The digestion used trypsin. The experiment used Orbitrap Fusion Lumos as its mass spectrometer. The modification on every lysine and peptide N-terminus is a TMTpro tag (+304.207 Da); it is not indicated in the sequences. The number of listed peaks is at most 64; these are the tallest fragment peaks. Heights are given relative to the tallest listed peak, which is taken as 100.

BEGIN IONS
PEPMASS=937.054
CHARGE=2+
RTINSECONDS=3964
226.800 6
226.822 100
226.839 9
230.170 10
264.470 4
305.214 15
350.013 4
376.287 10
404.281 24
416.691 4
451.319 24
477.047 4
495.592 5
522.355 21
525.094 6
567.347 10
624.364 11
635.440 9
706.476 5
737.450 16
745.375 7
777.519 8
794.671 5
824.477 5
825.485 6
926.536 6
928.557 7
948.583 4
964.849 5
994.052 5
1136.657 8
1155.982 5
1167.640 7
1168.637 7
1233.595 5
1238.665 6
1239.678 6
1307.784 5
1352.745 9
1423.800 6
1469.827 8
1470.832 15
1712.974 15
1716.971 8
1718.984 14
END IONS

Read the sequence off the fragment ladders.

The precursor at m/z 937.054, charge 2+, has a neutral mass of 1872.093 Da.

Start at 19.018 (water plus a proton) and follow the y series from the C-terminus:
y1 451.319: +432.301 = K(+304.21)
y2 522.355: +71.036 = A
y3 635.440: +113.085 = L/I
y4 706.476: +71.036 = A
y5 777.519: +71.043 = A
y7 948.583: +171.064 = a gap consistent with G + N
y9 1136.657: +188.074 = a gap consistent with G + M, or S + T
y? 1469.827: +333.170 = a gap that this step does not resolve
Last y ion to MH+: 403.27 = V with the terminal +304.21

Starting from a proton (1.007), the b series reads from the N-terminus:
b1 404.281: +403.274 = V with the terminal +304.21
b2 567.347: +163.066 = Y
b3 624.364: +57.017 = G
b4 737.450: +113.086 = L/I
b5 824.477: +87.027 = S
b? 1167.640: +343.163 = a gap that this step does not resolve
b? 1238.665: +71.025 = A
From the final b ion to the whole peptide (MH+ minus water): 616.43 = a gap that this step does not resolve

The complement of y 948.583 lies 101.05 from b 824.477: T

These steps get as far as VYGLST[gap 171.064]AALAK, leaving the gaps open. Any L could be I.

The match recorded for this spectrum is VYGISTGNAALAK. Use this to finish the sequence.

GN weighs 171.064, for the gap of 171.064.
The peptide's calculated mass is 1872.097 Da.

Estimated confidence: almost certain, 99%
Fragment annotation: 451.319 y1, 522.355 y2, 635.440 y3, 706.476 y4, 777.519 y5, 948.583 y7, 1136.657 y9, 1469.827 y12, 404.281 b1, 567.347 b2, 624.364 b3, 737.450 b4, 824.477 b5, 1167.640 b9, 1238.665 b10, 376.287 a1, 305.214 intact tag, 1168.637 b9 isotope, 1239.678 b10 isotope